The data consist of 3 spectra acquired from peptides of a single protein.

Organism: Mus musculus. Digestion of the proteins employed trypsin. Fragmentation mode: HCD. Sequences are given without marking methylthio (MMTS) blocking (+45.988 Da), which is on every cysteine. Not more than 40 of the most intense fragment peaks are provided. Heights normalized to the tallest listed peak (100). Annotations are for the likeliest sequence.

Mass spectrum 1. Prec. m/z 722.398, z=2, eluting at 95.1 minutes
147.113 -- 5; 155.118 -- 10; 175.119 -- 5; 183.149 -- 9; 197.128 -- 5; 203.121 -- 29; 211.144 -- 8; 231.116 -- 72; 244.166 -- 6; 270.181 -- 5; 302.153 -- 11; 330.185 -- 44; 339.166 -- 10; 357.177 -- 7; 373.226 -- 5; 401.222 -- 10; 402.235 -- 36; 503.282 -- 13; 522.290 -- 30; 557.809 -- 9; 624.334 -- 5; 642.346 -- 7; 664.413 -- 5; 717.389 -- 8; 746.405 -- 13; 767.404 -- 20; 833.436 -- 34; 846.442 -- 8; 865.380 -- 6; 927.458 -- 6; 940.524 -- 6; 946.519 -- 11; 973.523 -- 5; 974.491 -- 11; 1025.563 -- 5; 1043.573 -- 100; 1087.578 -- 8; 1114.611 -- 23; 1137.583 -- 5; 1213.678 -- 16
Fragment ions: y1 +K = 147.11, y4 +PGT = 402.24, y5 +T = 503.28, y8 +GSV = 746.41, y9 +S = 833.44, y10 +L = 946.52, y11 +P = 1043.57, y11^2 = 522.29, y12 +A = 1114.61, y12^2 = 557.81, y13 +V = 1213.68, b2 +VM = 231.12, b3 +V = 330.19, b4 +A = 401.22, y11-H2O = 1025.56, a2 = 203.12, a4 = 373.23, internal-PL-CO = 183.15, internal-PL = 211.14, internal-MVA = 302.15, internal-TPGT = 357.18
Peptide matches:
1. VMVAPLSGSVTPGTK (0.99)

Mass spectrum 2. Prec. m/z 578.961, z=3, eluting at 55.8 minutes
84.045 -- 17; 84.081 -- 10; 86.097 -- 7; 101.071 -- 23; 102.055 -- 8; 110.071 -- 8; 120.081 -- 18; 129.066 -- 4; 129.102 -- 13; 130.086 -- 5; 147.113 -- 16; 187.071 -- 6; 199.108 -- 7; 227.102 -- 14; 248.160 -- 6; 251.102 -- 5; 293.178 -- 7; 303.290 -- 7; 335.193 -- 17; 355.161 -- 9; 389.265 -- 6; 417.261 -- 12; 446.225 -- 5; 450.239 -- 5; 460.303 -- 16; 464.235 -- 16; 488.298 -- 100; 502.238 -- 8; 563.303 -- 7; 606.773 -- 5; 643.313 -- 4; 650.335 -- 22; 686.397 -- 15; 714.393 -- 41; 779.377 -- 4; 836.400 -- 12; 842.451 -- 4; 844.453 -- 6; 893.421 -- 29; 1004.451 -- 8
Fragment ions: y1 +K = 147.11, y2 +T = 248.16, y3 +S = 335.19, y4 +E = 464.24, y5 +V = 563.30, y6 +S = 650.34, y7 +E = 779.38, y8 +G = 836.40, y9 +G = 893.42, b3 +RFI = 417.26, b4 +A = 488.30, b5^2 +P = 293.18, b6 +E = 714.39, b7 +Q = 842.45, b8^2 +G = 450.24, y1-H2O = 129.10, y1-NH3 = 130.09, y4-H2O = 446.23, y10-NH3 = 1004.45, y10-H2O^2 = 502.24, a3 = 389.27, a4 = 460.30, a6 = 686.40, internal-GE = 187.07, internal-PE-CO = 199.11, internal-PE = 227.10, internal-PEQ = 355.16, imm. E-H2O = 84.05, imm. K-NH3 = 84.08, imm. L/I = 86.10, imm. Q = 101.07, imm. E = 102.06, imm. F = 120.08
Peptide matches:
1. RFIAPEQGGESVESTK (0.99)

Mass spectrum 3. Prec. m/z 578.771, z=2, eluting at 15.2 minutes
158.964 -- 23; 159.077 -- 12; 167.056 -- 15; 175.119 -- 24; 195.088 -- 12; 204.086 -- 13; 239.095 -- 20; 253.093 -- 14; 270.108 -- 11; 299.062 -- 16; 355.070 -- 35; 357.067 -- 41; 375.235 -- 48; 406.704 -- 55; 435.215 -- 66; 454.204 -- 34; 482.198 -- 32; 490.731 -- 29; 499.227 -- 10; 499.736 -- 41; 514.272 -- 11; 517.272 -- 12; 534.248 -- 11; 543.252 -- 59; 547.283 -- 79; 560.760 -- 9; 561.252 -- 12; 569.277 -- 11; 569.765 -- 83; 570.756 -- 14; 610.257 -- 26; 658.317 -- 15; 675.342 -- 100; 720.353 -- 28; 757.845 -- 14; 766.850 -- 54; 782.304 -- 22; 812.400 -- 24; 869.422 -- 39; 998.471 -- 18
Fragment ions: y1 +R = 175.12, y3 +SL = 375.24, y5 +GD = 547.28, y6 +Q = 675.34, y7 +H = 812.40, y7^2 = 406.70, y8 +G = 869.42, y8^2 = 435.22, y9 +E = 998.47, y9^2 = 499.74, y10^2 +S = 543.25, b2 +AS = 159.08, b5 +EGH = 482.20, b6 +Q = 610.26, b8 +GD = 782.30, y6-NH3 = 658.32, y9-H2O^2 = 490.73, y10-H2O^2 = 534.25, b3-H2O = 270.11, a5 = 454.20, p-H2O^2 = 569.77, internal-GH = 195.09
Peptide matches:
1. ASEGHQGDSLR (0.99)

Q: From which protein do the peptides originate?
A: Bromodomain PHD finger transcription factor (Bptf, A2A654).